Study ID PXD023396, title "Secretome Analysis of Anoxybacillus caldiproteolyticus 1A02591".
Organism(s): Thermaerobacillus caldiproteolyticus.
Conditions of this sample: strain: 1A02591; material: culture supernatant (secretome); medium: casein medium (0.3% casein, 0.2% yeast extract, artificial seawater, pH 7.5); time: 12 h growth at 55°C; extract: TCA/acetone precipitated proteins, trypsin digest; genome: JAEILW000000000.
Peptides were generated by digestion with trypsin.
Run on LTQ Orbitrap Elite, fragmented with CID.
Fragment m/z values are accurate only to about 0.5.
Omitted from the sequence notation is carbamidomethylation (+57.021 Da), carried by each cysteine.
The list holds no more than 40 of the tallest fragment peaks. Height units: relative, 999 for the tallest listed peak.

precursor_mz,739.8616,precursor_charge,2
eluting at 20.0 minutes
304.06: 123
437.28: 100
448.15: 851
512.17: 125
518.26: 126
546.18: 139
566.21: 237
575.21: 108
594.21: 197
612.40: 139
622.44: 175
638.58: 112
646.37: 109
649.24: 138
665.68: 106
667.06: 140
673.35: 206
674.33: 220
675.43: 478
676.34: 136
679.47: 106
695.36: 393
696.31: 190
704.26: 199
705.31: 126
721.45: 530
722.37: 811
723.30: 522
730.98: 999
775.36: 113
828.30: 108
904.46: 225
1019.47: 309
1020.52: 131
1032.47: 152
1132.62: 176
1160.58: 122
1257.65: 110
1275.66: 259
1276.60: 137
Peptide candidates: {"MSQLDEEKAKDGK": 0.99}
Chemical formula: C60H103N17O24S | Precursor mass error: +0.3 ppm | Cleavages seen: 10 of 12 | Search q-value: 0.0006 | Protein match: Alkylation response protein AidB-like acyl-CoA dehydrogenase (HNR31_002460, A0A7V9Z819) | Organism: Thermaerobacillus caldiproteolyticus | Measured neutral mass: 1477.709 Da | Order not shown by the fragments: S2-Q3, G12-K13
Peak assignments: 730.98 [precursor-H2O 2+], 1019.47 [y9], 1275.66 [b11], 904.46 [y8], 674.33 [y12 2+], 704.26 [b6], 1132.62 [y10], 1032.47 [b9], 1276.60 [b11 13C], 1020.52 [y9 13C], 518.26 [y5], 1160.58 [b10], 775.36 [y7], 1257.65 [b11-H2O], 646.37 [y6], 575.21 [b5]